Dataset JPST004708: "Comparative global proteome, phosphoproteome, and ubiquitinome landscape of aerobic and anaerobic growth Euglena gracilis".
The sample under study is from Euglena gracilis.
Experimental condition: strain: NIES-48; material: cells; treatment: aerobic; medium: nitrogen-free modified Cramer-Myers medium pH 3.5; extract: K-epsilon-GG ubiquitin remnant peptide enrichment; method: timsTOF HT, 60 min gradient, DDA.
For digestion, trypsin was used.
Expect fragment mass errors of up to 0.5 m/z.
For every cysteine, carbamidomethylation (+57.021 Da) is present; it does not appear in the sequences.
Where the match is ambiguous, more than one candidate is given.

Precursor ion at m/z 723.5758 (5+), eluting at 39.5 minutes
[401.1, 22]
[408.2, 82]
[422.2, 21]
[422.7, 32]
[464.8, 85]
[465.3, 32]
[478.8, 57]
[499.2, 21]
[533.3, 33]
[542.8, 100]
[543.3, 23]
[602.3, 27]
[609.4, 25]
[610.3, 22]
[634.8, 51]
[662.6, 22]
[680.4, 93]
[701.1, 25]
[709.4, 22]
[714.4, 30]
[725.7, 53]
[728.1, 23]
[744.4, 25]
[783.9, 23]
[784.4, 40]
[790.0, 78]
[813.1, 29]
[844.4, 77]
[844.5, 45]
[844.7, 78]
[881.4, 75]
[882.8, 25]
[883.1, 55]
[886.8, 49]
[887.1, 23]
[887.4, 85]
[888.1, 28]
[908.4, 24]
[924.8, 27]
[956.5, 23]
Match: RPIK[GG]AYLQYGCLNLDKPSNPSSHEVVSWLK [90%]
Mods: a diglycine remnant of ubiquitin on K4 | Formula: C162H253N45O47S | Cleavages seen: 6 of 29 | Protein: Cbf5p (Q9LL82) | Residues: 57-86 | Neutral mass: 3612.843 Da | Stretches of unproven order: R1-K4, Q8-S22, H23-V26, S27-K30
Identified fragments:
533.3 y4
499.2 y8(2+)
887.1 y23(3+)
924.8 y24(3+)
609.4 b4
680.4 b5
422.2 b6(2+)
956.5 b7
478.8 b7(2+)
542.8 b8(2+) or y9(2+)
783.9 y14(2+) or y21-H2O(3+)
844.4 y22(3+) or b21(3+)